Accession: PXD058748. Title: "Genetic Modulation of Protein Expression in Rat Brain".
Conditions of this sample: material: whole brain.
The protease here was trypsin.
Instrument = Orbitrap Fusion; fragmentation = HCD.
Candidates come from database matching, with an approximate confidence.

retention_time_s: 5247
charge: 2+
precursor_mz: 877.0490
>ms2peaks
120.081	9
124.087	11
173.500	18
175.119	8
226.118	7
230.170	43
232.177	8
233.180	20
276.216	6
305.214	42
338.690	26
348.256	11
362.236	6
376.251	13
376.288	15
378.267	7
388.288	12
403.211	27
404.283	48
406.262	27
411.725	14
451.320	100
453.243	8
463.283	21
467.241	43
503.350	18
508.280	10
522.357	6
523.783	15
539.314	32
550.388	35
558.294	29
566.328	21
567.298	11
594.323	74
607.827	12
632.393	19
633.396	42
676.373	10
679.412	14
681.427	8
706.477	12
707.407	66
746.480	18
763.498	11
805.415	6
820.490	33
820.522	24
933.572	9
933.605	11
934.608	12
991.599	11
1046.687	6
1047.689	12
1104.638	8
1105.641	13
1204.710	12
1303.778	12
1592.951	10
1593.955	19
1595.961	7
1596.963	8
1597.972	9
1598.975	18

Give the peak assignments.
305.21 → cleaved tag
378.27 → a(1)+
406.26 → b(1)+
451.32 → y(1)+
463.28 → b(2)+
550.39 → y(2)+
566.33 → a(3)+
594.32 → b(3)+
679.41 → a(4)+
706.48 → y(4)+
707.41 → b(4)+
763.50 → y(5)+
820.49 → b(5)+
820.52 → y(6)+
933.57 → b(6)+
933.61 → y(7)+
934.61 → y(7)+ M+1
1046.69 → y(8)+
1104.64 → b(9)+

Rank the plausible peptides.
{"[TMTpro]-TGMIILGGGVVK[TMTpro]": "very high, 99%"}